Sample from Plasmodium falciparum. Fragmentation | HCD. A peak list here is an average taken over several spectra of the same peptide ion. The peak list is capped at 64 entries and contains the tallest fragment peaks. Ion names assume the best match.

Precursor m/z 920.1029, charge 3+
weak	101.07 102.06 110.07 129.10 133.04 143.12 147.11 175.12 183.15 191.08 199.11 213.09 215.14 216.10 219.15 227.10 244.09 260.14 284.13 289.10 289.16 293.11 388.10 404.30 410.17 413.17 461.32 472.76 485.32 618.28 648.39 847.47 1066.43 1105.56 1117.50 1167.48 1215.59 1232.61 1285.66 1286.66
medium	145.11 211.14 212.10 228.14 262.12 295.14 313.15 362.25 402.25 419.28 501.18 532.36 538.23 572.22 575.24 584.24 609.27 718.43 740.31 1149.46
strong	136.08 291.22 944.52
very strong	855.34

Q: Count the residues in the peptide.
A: Residues: 21.

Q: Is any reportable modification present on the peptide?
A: Yes. On the peptide: an iTRAQ 4-plex tag on the N-terminus, carbamidomethylation on C14 and an iTRAQ 4-plex tag on K21.

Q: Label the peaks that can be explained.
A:
* 291.22 = y(1) +K[iTRAQ4plex]
* 419.28 = y(2) +Q
* 532.36 = y(3) +L
* 718.43 = y(5) +GE
* 847.47 = y(6) +E
* 944.52 = y(7) +P
* 472.76 = y(7)++
* 1232.61 = y(9) +QC[Carbamidomethyl]
* 260.14 = b(1) +[iTRAQ4plex]-D
* 538.23 = b(3) +YD
* 609.27 = b(4) +A
* 740.31 = b(5) +M
* 855.34 = b(6) +D
* 1066.43 = b(8) +PN
* 1167.48 = b(9) +T
* 402.25 = y(2)-NH3
* 1215.59 = y(9)-NH3
* 1149.46 = b(9)-H2O
* 199.11 = internal PE-CO
* 212.10 = internal PN
* 213.09 = internal DP
* 215.14 = internal TL
* 216.10 = internal NT
* 227.10 = internal PE
* 228.14 = internal VQ
* 284.13 = internal PEG
* 289.10 = internal QC[Carbamidomethyl]
* 295.14 = internal PNT-H2O
* 313.15 = internal PNT
* 413.17 = internal PEGE
* 101.07 = imm. Q
* 102.06 = imm. E
* 133.04 = imm. C(cam)
* 136.08 = imm. Y
* 145.11 = whole tag

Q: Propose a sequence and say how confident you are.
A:
1) [iTRAQ4plex]-DYDAMDPNTLFVQC[Carbamidomethyl]PEGELQK[iTRAQ4plex] (almost certain)

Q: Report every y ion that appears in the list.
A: y1, y2, y3, y5, y6, y7 and y9.